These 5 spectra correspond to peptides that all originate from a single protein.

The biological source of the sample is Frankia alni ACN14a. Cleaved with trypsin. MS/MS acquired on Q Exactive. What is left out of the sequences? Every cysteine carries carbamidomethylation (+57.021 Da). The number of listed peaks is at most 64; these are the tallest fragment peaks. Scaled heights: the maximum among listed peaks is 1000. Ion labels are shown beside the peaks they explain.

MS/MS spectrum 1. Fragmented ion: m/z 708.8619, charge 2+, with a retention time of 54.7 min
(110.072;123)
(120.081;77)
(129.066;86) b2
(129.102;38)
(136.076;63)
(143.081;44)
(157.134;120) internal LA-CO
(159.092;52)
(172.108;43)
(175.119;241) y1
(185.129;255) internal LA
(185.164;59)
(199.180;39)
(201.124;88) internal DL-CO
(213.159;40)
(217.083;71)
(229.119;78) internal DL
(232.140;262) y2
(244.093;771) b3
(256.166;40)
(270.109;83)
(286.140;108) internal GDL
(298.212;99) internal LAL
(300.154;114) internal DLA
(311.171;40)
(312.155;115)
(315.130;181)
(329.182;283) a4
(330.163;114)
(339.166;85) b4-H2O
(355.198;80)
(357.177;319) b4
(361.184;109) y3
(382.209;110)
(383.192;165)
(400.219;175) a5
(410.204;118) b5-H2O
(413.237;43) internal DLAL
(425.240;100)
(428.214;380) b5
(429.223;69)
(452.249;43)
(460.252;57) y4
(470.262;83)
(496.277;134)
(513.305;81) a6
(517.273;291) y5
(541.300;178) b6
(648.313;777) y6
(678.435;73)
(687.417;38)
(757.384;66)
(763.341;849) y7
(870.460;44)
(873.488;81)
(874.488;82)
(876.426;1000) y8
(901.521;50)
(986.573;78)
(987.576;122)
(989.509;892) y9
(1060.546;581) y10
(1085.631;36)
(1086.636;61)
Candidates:
#1 AGDLALLDMGVEGR (confidence 0.99)

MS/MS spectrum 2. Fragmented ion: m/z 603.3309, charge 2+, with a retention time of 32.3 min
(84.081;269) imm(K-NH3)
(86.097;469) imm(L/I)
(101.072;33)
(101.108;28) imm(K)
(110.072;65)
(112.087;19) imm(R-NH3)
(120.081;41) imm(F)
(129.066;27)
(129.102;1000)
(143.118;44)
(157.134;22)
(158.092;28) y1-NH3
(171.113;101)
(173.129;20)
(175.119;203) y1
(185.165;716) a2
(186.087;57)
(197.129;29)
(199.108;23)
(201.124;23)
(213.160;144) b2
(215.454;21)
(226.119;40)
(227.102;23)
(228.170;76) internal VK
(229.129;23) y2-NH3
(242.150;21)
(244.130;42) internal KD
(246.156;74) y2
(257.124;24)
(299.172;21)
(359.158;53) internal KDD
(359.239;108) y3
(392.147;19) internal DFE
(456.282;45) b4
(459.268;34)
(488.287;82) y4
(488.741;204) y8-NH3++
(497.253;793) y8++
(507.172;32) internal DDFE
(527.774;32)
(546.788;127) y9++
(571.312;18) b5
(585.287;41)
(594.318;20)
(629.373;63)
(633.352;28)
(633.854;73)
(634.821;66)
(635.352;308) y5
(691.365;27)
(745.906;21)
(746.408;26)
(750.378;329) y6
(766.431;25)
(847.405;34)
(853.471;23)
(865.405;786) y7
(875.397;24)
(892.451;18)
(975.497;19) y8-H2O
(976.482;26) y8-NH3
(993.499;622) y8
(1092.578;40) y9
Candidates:
#1 LVKDDFEIAR (confidence 0.99)
Further peaks fit a co-eluting peptide: LGAGQIVDSNSHGIAAAAR [z=3] - b2 171.113, b3 242.150, b4 299.172, y5 459.268, y7 629.373, y8 766.431

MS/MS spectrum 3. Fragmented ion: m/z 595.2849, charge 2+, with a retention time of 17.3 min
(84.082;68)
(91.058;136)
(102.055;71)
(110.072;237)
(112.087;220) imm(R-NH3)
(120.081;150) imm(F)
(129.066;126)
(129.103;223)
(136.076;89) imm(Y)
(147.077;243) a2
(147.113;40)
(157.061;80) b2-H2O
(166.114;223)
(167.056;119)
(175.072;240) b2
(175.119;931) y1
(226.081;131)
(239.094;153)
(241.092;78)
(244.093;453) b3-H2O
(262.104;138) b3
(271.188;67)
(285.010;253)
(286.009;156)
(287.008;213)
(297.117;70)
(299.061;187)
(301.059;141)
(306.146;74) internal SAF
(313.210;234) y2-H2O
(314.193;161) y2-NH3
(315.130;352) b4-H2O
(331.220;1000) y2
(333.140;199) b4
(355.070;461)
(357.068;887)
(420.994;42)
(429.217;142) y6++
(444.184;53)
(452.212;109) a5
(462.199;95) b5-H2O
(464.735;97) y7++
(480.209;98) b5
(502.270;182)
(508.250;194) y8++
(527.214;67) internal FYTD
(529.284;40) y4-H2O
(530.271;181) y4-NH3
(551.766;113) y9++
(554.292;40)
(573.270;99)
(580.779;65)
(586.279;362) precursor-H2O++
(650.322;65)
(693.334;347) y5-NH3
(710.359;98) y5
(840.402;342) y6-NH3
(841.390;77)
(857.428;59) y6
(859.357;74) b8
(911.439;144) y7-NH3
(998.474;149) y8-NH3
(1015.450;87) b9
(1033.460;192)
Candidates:
#1 SSSAFYTDRR (confidence 0.99)

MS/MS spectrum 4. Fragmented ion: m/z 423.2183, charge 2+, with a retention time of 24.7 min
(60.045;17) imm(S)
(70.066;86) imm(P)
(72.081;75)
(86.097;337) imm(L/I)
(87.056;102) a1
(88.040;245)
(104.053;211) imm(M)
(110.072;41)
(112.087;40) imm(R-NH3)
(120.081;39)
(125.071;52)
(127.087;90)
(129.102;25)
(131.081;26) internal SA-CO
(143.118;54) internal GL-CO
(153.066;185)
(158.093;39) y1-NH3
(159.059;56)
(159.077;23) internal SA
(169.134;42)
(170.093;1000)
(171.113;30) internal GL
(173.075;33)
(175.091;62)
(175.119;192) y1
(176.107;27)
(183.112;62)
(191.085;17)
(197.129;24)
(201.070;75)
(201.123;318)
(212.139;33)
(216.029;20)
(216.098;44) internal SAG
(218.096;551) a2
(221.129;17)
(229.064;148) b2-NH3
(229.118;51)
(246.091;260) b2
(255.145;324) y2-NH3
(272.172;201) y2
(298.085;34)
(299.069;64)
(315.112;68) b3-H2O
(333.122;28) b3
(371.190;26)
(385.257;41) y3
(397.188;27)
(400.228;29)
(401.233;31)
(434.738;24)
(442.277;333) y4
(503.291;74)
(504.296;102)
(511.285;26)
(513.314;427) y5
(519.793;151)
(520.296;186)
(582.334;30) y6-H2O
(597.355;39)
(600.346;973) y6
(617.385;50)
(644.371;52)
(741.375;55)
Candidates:
#1 NMSAGLPR (confidence 0.99)

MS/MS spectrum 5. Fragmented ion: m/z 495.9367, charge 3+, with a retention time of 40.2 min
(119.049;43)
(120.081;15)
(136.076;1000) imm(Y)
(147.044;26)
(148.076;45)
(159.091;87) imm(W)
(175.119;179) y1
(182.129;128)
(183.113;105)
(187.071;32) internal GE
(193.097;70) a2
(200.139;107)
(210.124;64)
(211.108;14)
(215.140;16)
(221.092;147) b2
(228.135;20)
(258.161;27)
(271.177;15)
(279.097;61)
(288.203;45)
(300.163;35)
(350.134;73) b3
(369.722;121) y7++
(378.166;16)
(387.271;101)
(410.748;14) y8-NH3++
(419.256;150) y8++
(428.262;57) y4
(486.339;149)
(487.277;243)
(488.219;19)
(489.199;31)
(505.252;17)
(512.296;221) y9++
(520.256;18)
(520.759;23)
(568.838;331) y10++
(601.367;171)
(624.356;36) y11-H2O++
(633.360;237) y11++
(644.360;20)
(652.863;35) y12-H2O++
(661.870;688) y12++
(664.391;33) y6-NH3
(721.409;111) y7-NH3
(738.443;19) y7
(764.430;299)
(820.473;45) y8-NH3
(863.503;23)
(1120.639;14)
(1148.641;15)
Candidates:
#1 YGELWVGPRPGVR (confidence 0.99)
Further peaks fit a co-eluting peptide: QVYDVVLR [z=2] - b2 228.135, y2 288.203, y3 387.271, y4 486.339, y5 601.367, y6 764.430, y7 863.503

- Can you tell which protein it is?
  Xaa-Pro aminopeptidase (pepP, Q0RDZ5).

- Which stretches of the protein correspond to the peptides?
  SSSAFYTDRR (70-79), YGELWVGPRPGVR (80-92), LVKDDFEIAR (159-168), AGDLALLDMGVEGR (241-254), NMSAGLPR (417-424).

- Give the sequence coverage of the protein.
  55 of its 439 residues (13%).